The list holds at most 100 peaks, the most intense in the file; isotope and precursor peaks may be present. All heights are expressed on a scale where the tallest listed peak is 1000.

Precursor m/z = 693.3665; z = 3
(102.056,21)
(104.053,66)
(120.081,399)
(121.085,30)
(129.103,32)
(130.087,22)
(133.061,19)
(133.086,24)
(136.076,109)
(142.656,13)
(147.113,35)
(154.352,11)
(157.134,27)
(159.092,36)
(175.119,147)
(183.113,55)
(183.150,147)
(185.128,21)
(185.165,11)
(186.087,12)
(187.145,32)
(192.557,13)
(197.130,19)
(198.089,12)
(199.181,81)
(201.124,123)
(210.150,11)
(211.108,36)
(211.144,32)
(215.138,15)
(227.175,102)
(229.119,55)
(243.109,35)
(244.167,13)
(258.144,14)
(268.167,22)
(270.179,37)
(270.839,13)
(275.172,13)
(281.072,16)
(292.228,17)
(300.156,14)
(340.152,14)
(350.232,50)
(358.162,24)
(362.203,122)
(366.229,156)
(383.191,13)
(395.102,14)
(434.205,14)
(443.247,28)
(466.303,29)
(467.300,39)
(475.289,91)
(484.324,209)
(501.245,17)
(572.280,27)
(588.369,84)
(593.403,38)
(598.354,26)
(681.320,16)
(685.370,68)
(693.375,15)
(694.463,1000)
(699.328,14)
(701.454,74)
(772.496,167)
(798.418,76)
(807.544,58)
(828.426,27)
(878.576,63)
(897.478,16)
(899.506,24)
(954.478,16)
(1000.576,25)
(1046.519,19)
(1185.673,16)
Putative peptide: EVEVNQMFTDIALIISQK (confidence 0.99)
Modified residues: none | Elemental formula: C92H152N22O30S | Calculated monoisotopic mass: 2077.0765 Da | Cleavages seen: 10 of 17 | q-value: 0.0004 | Organism: Trypanosoma brucei | Order not fixed by the main ion series: E1-V2, V4-Q6, M7-I11
Assigned peaks:
ion	m/z
a(1)	102.056
imm. M	104.053
imm. F	120.081
imm. F M+1	121.085
y(1)-H2O	129.103
y(1)-NH3	130.087
y(1)	147.113
a(2)	201.124
b(2)-H2O	211.108
b(2)	229.119
y(2)-NH3	258.144
y(2)	275.172
int(DIA)	300.156
b(3)-H2O	340.152
b(3)	358.162
y(3)	362.203
y(4)	475.289
y(5)	588.369
b(6)-H2O	681.320
b(6)	699.328
y(6)	701.454
y(7)	772.496

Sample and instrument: Source organism: Trypanosoma brucei. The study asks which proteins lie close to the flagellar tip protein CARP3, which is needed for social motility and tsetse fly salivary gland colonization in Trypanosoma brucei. Digestion protease: trypsin. Run on Q Exactive. Fragment m/z values are singly charged equivalents where a charge could be assigned, and as recorded otherwise.